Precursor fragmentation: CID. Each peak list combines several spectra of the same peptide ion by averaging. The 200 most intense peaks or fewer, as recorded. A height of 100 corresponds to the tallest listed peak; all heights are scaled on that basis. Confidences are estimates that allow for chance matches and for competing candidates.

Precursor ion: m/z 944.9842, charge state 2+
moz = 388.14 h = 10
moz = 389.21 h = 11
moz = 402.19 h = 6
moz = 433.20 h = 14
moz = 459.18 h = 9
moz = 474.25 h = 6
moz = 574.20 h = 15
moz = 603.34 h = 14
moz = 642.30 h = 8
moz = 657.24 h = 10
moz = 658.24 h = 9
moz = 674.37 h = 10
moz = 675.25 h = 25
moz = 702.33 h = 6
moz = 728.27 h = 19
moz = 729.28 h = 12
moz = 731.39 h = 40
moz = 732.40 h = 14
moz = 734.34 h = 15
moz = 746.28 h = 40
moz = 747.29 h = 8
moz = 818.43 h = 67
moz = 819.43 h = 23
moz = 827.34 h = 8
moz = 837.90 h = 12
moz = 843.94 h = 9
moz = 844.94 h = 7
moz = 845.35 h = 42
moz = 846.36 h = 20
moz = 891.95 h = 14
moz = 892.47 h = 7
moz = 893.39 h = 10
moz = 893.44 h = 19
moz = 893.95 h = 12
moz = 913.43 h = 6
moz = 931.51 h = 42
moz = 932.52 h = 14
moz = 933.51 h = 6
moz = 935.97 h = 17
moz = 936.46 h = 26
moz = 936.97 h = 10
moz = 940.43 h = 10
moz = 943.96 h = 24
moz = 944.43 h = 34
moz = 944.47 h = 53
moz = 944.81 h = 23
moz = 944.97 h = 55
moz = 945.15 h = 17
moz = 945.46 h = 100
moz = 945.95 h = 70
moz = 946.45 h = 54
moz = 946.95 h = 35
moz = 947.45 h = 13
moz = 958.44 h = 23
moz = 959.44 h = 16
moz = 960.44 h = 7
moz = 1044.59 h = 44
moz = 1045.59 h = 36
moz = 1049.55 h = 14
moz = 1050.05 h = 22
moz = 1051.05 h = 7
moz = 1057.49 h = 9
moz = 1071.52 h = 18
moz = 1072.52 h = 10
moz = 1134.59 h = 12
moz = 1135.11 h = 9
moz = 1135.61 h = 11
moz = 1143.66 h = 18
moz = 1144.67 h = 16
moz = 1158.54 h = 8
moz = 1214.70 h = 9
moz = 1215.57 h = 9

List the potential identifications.
DSQGADTAVLLSGATIVDR
Confidence in the match: very strong, 99%
Alternatives: none

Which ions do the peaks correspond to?
b4 388.14, y3 389.21, b5 459.18, b6 574.20, y5 603.34, b7-H2O 657.24, y6 674.37, b7 675.25, b8-H2O 728.27, b8-H2O isotope 729.28, y7 731.39, y7 isotope 732.40, b8 746.28, b8 isotope 747.29, y8 818.43, y8 isotope 819.43, b9-H2O 827.34, y17^2+ 843.94, b9 845.35, b9 isotope 846.36, y9 931.51, y9 isotope 932.52, y9 2nd isotope 933.51, precursor-H2O^2+ 935.97, precursor-NH3^2+ 936.46, precursor-NH3^2+ isotope 936.97, b10-H2O 940.43, precursor^2+ 944.97, precursor^2+ isotope 945.46, precursor^2+ 2nd isotope 945.95, precursor^2+ 3rd isotope 946.45, b10 958.44, b10 isotope 959.44, b10 2nd isotope 960.44, y10 1044.59, y10 isotope 1045.59, b11 1071.52, b11 isotope 1072.52, y11 1143.66, y11 isotope 1144.67, b12 1158.54, y12 1214.70, b13 1215.57

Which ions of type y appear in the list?
y3, y5, y6, y7, y8, y9, y10, y11, y12 and y17.

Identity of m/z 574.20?
m/z 574.20: b6, the first 6 residues (DSQGAD), charge 1+.